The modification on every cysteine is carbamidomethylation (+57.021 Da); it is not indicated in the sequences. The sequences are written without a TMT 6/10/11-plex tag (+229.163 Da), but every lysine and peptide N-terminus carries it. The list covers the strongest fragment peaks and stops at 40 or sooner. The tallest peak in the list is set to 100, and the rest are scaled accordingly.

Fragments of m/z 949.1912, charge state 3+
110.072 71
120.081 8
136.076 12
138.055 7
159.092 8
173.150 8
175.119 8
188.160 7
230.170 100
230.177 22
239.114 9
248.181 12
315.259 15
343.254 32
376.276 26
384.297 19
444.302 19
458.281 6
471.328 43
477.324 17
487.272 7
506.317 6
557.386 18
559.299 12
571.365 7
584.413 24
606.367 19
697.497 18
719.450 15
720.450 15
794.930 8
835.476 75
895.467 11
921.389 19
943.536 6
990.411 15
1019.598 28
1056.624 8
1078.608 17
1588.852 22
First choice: LTLYDIAHTPGVAADLSHIETK, carrying a sodium ion in place of a proton (+21.982 Da) at an undetermined site (probable, 90%)
Organism: Homo sapiens; Measured neutral mass: 2844.552 Da
Peaks accounted for:
H immonium: 110.072
Y immonium: 136.076
cleaved tag: 230.170
int HT: 239.114
a1: 315.259
b1: 343.254
y1: 376.276
b2: 444.302
y2: 477.324
b3: 557.386
y3: 606.367
y4: 719.450
b4: 720.450
y13(2+): 794.930
b5: 835.476
b15(2+): 895.467
y6: 943.536
b7: 1019.598
y7: 1056.624
y13: 1588.852

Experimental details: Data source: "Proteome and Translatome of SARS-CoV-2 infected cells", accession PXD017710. The specimen is from Homo sapiens. Recorded for this sample: run type: fraction series; material: cells; fraction: 5. Enzyme used for proteolysis: trypsin. Peptides were fragmented with HCD and the spectra were recorded on Q Exactive HF.